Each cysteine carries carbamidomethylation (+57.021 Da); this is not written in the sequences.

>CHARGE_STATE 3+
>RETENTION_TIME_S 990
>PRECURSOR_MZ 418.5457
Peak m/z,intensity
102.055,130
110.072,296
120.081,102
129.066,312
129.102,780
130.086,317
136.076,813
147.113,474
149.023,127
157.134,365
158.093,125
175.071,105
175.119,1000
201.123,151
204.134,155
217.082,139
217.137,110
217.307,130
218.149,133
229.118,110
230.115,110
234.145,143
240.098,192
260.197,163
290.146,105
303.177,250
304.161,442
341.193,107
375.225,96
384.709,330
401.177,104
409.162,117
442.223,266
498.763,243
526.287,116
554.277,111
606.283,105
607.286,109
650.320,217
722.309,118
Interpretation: EQLDSGHRPSK (near certain)
Modified residues: none; Calculated mass: 1252.6160 Da; Precursor error: -0.6 ppm; Explained intensity: 38%; Protein match: Reticulophagy regulator 1 (RETREG1, Q9H6L5); Position in protein: 378-388; Organism: Homo sapiens; Residues the ladder does not order: E1-Q2, G6-P9
Ions assigned: a1 (102.055), Imm-H (110.072), y1-H2O (129.102), y1-NH3 (130.086), y1 (147.113), a2 (230.115), y2 (234.145), b2-H2O (240.098), y6²⁺ (341.193), y7²⁺ (384.709), y8²⁺ (442.223), y9²⁺ (498.763), y10-NH3²⁺ (554.277)

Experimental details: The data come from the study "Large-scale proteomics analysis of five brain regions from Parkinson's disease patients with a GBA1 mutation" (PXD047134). The sample comes from Homo sapiens. Conditions of this sample: material: brain tissue; clinical group: idiopathic Parkinson's disease. Digestion of the proteins employed trypsin. Tandem mass spectra were obtained on Q Exactive HF by means of HCD fragmentation.